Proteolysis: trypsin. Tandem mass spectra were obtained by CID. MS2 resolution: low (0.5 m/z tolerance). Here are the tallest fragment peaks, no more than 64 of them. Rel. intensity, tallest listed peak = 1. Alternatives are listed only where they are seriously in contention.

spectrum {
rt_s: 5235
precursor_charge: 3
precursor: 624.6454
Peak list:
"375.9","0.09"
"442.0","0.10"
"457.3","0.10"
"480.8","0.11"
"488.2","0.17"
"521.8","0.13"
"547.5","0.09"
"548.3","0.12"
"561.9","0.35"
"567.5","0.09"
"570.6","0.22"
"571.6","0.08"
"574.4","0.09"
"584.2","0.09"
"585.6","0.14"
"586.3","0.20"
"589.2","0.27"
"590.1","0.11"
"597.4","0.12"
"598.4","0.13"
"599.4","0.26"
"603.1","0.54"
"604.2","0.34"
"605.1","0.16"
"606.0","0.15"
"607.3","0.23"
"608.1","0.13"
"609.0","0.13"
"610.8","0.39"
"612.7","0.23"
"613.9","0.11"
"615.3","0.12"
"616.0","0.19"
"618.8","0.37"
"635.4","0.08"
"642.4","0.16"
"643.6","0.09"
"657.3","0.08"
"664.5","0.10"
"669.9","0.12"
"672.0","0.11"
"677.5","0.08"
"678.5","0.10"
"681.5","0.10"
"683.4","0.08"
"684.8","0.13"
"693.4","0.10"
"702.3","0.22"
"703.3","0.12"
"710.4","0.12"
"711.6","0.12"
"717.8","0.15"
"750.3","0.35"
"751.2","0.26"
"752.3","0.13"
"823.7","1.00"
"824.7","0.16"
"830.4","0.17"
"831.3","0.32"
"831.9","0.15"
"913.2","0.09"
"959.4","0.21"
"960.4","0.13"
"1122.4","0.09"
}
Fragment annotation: 603.1 [y5+] | 750.3 [y6+] | 457.3 [y7++] | 521.8 [y8++] | 585.6 [y9++] | 642.4 [y10++] | 589.2 [b5+] | 702.3 [b6+] | 830.4 [b7+] | 959.4 [b8+] | 561.9 [b9++] | 635.4 [b10++] | 618.8 [precursor-H2O+++] | 590.1 [b5+ isotope] | 703.3 [b6+ isotope] | 960.4 [b8+ isotope]
Top hit: ALEQFLQEYFD(cam)GNLK (tentative) / ALEQFLQEYFDGNLK(cam) (speculative)
The doubt is over which residue is modified.
Precursor neutral mass: 1870.914 Da